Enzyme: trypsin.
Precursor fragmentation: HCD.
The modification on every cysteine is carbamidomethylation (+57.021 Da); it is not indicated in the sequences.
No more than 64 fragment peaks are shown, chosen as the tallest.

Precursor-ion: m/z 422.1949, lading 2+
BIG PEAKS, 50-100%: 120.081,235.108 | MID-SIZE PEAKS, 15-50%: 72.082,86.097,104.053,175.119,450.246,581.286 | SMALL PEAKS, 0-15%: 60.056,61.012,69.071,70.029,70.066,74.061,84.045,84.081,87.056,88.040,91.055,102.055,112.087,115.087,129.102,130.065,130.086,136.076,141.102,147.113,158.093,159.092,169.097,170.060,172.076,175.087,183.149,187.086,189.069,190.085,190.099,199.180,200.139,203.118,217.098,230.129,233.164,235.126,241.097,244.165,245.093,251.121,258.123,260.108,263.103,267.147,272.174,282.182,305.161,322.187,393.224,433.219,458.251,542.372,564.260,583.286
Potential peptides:
#1 DFMGAFR (firm)
Mass error: +0.9 ppm | Bond coverage: 5 of 6 | Observed mass: 842.375 Da | Stretches of unproven order: D1-F2
Fragment assignments: a1 = 88.040, M immonium = 104.053, R-NH3 immonium = 112.087, F immonium = 120.081, y1-NH3 = 158.093, y1 = 175.119, int MG = 189.069, a2 = 235.108, b2-H2O = 245.093, int MGA = 260.108, b2 = 263.103, y2-NH3 = 305.161, y2 = 322.187, y3 = 393.224, y4-NH3 = 433.219, y4 = 450.246, y5-NH3 = 564.260, y5 = 581.286